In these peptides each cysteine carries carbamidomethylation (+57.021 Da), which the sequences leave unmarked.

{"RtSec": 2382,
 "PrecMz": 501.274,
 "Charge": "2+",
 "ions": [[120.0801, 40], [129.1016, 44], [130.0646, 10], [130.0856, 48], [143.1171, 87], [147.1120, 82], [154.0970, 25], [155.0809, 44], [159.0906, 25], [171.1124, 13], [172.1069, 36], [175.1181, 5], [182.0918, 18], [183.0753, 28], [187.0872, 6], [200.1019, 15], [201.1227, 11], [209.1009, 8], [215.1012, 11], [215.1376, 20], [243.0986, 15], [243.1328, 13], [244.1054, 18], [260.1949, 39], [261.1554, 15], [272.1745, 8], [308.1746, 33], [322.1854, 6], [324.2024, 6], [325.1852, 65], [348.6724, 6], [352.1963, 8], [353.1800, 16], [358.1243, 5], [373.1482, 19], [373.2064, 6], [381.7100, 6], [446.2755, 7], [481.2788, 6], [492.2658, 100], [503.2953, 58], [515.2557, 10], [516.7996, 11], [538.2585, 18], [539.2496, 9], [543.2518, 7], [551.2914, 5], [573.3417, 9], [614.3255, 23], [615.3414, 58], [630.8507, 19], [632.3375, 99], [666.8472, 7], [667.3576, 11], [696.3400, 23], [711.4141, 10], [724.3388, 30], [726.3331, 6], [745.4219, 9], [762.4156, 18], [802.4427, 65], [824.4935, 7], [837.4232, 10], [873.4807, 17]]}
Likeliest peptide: QAGIEGWIK
Reliability: firm, 99%
PTMs: none; Calculated monoisotopic mass: 1000.5342 Da; Intensity explained: 64%; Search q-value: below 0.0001; From protein: Condensin complex subunit dpy-26 (dpy-26, G5EGE9); Position in protein: 525-533; Residues whose order the peaks leave open: none
Assignments:
147.1120 → y1
260.1949 → y2
446.2755 → y3
503.2953 → y4
632.3375 → y5
745.4219 → y6
802.4427 → y7
873.4807 → y8
200.1019 → b2
129.1016 → y1-18
130.0856 → y1-17
614.3255 → y5-18
182.0918 → b2-18
183.0753 → b2-17
352.1963 → b4-18
353.1800 → b4-17
538.2585 → b6-18
724.3388 → b7-18
837.4232 → b8-18
172.1069 → a2
492.2658 → prec-18^2+
143.1171 → internal GI-28
171.1124 → internal GI
215.1376 → internal IE-28
243.1328 → internal IE
244.1054 → internal GW
373.1482 → internal EGW
159.0906 → imm(W)

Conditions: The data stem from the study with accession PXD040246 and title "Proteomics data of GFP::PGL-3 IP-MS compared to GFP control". The material is from Caenorhabditis elegans. Recorded for this sample: material: embryos; treatment: heat stress (26 °C); extract: GFP-Trap immunoprecipitation. Cleaved with trypsin. The spectra come from Orbitrap Exploris 480, and fragmentation was by HCD.